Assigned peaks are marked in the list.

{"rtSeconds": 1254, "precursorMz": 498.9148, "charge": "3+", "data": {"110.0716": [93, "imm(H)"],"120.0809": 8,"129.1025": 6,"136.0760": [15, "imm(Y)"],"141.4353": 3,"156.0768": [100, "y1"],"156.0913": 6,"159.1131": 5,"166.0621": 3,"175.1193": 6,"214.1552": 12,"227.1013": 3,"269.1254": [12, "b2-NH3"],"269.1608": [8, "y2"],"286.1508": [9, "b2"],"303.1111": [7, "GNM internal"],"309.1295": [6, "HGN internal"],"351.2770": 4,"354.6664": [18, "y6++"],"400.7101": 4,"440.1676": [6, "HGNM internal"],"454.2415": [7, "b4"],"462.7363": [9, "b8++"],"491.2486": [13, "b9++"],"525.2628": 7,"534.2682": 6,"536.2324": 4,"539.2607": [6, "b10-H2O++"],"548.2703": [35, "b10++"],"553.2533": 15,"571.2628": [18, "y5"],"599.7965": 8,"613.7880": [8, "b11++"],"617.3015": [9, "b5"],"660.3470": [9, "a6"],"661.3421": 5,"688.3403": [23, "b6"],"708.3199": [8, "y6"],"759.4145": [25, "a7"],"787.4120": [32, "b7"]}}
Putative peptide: ERPAYAVHGNMLH, probability 99%
Modifications: none; Calculated monoisotopic mass: 1493.7198 Da; Precursor error: +1.9 ppm; Explained intensity: 82%; Bond coverage: 10 of 12; Organism: Homo sapiens; Neutral mass: 1493.723 Da; Cleavage: one end was not made by the enzyme; Stretches of unproven order: E1-R2, P3-A4

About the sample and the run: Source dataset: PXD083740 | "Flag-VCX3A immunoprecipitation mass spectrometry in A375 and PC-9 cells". The specimen is from Homo sapiens. Nuclear extracts by sequential fractionation, anti-Flag immunoprecipitation with Protein A/G beads, acid elution, trypsin digestion; label-free DDA LC-MS/MS on Q Exactive HF Orbitrap. Conditions of this sample: material: nuclear extract; genotype: doxycycline-inducible 3xFlag-VCX3A; extract: anti-Flag immunoprecipitate. Proteolytic enzyme: trypsin. For these measurements the instrument was Q Exactive HF and fragmentation was done by HCD.